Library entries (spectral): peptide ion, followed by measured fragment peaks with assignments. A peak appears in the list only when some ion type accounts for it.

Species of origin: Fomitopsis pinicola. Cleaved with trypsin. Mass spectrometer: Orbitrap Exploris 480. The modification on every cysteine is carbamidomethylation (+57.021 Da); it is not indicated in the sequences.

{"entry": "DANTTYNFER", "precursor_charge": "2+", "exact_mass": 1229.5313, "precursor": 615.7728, "mzs": [120.082, 159.076, 175.120, 187.072, 565.280, 728.332, 829.391, 930.430], "intensities": [56, 84, 63, 68, 40, 100, 66, 74], "assignment": ["imm(F)", "a2", "y1", "b2", "y4", "y5", "y6", "y7"]}
Estimated confidence: 0.99

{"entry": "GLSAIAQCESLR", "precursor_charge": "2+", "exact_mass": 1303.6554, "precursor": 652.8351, "mzs": [131.082, 143.118, 157.133, 158.092, 159.077, 171.113, 175.119, 185.129, 200.103, 201.124, 240.135, 254.150, 258.145, 272.160, 288.203, 301.188, 311.172, 313.189, 329.182, 343.198, 375.235, 387.683, 396.688, 414.274, 424.258, 432.209, 442.267, 504.278, 647.280, 664.308, 774.359, 775.343, 792.367, 846.385, 863.404, 959.455, 976.487, 1047.526, 1134.558], "intensities": [3, 28, 7, 1, 6, 19, 9, 3, 3, 1, 22, 3, 11, 6, 2, 3, 30, 1, 12, 1, 6, 2, 1, 2, 1, 1, 3, 5, 2, 20, 3, 6, 27, 3, 100, 1, 36, 11, 17], "assignment": ["int(SA-CO)", "a2", "int(AI-CO)", "y1-NH3", "int(SA)", "b2", "y1", "int(AI)", "int(AQ)", "int(LS)", "b3-H2O", "int(LSA-H2O)", "b3", "int(LSA)", "y2", "a4", "b4-H2O", "int(IAQ)", "b4", "int(SAIA)", "y3", "y6-H2O++", "y6++", "a5", "b5-H2O", "y7++", "b5", "y4", "y5-NH3", "y5", "y6-H2O", "y6-NH3", "y6", "y7-NH3", "y7", "y8-NH3", "y8", "y9", "y10"]}
Estimated confidence: 0.99